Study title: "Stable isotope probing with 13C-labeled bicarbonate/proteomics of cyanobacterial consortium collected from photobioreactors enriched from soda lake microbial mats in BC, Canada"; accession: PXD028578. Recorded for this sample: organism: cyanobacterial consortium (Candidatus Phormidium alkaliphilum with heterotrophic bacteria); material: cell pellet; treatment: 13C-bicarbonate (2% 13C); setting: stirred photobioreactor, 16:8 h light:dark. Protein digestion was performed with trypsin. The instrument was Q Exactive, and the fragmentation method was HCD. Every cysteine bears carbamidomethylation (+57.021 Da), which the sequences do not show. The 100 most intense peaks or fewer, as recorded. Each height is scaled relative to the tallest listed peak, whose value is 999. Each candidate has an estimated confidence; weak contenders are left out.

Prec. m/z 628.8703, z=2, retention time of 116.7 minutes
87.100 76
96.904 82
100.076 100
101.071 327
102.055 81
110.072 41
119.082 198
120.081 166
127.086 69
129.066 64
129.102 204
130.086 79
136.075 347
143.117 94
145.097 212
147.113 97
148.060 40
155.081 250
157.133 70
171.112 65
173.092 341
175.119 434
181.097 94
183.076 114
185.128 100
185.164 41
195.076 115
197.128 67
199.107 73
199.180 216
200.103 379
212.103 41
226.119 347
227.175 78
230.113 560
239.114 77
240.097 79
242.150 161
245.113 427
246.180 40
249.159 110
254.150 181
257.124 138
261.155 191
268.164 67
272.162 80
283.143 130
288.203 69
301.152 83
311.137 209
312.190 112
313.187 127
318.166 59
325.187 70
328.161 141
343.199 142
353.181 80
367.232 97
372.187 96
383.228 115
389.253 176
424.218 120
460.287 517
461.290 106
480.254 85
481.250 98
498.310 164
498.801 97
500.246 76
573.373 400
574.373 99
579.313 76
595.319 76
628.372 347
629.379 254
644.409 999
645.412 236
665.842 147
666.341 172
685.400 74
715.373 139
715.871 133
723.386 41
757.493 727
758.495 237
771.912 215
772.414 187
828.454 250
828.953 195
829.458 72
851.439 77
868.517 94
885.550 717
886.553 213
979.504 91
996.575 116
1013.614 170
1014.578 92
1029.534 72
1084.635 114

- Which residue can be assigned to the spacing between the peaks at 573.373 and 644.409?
  gap=71.036; residue=alanine (A); residue mass=71.037

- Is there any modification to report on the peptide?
  None to report.

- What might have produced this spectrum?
  - ATAQQLAIATLR (confident, 99%)

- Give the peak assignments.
  y1 at 175.119 | y2 at 288.203 | y3 at 389.253 | y4 at 460.287 | y5 at 573.373 | y6 at 644.409 | y7 at 757.493 | y8 at 885.550 | y9 at 1013.614 | b2 at 173.092 | b4 at 372.187 | b5 at 500.246 | y8-NH3 at 868.517 | y9-NH3 at 996.575 | y9-H2O^2 at 498.310 | y9-NH3^2 at 498.801 | b2-H2O at 155.081 | b3-H2O at 226.119 | b6-H2O at 595.319 | a2 at 145.097 | internal LA-CO at 157.133 | internal LA at 185.128 | internal AQ at 200.103 | internal QL at 242.150 | internal QQ at 257.124 | internal TAQ at 301.152 | internal QLA at 313.187 | internal AQQ at 328.161 | imm(Q) at 101.071 | y4 iso1 at 461.290 | y5 iso1 at 574.373 | y6 iso1 at 645.412 | y7 iso1 at 758.495 | y8 iso1 at 886.553

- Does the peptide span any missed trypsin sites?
  Missed cleavages: none.

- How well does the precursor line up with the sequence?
  The error is +1.0 ppm relative to the theoretical m/z of 628.8697.